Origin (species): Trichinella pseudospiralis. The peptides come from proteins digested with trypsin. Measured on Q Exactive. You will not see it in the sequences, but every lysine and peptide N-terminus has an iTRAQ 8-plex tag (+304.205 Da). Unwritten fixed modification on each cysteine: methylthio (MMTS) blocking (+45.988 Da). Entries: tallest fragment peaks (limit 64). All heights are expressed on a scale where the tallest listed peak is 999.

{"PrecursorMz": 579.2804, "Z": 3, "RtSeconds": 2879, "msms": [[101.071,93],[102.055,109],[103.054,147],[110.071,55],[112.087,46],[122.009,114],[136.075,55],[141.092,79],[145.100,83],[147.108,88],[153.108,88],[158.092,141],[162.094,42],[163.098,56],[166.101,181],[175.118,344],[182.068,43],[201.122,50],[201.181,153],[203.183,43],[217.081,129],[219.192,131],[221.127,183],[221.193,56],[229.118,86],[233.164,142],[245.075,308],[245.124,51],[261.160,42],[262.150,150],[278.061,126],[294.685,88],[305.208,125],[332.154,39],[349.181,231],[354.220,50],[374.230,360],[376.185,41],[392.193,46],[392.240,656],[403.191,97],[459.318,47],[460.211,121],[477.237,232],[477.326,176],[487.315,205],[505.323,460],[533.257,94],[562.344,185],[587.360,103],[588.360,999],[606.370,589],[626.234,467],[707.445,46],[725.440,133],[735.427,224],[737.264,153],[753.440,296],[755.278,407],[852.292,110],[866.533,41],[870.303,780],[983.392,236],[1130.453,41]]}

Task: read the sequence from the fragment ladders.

At charge 3+, a precursor m/z of 579.2804 gives a neutral mass of 1734.819 Da.

The y ions, taken from the C-terminus, build up from water plus a proton (19.018):
y1 175.118: +156.100 = R
y2 262.150: +87.032 = S
y3 349.181: +87.031 = S
y4 477.237: +128.056 = Q
y5 626.234: +148.997 = C(+45.99)
y6 755.278: +129.044 = E
y7 870.303: +115.025 = D
y8 983.392: +113.089 = L/I
y9 1130.453: +147.061 = F
Interval from the last y ion to the full peptide (MH+): 605.37 = a gap (residues unknown)

For the b series, read from the N-terminus and start from a proton (1.007):
b1 392.240: +391.233 = S with the terminal +304.21
b2 505.323: +113.083 = L/I
b3 606.370: +101.047 = T
b4 753.440: +147.070 = F
b5 866.533: +113.093 = L/I

The spectrum is assigned to SLTFLDECQSSR, calculated mass 1734.822 Da. The mass differences alone cannot distinguish L from I.

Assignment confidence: confident, 99%
Peak identities: 101.07 Imm-Q | 102.06 Imm-E | 112.09 Imm-R-NH3 | 158.09 y1-NH3 | 175.12 y1 | 201.12 internal LD-CO | 217.08 internal DE-CO | 229.12 internal LD | 233.16 internal FL-CO | 245.08 internal DE | 245.12 y2-NH3 | 261.16 internal FL | 262.15 y2 | 278.06 internal CQ | 305.21 cleaved tag | 332.15 y3-NH3 | 349.18 y3 | 376.19 internal FLD | 392.24 b1 | 460.21 y4-NH3 | 477.24 y4 | 477.33 a2 | 487.32 b2-H2O | 505.32 b2 | 588.36 b3-H2O | 606.37 b3 | 626.23 y5 | 725.44 a4 | 735.43 b4-H2O | 737.26 y6-H2O | 753.44 b4 | 755.28 y6 | 852.29 y7-H2O | 866.53 b5 | 870.30 y7 | 983.39 y8 | 1130.45 y9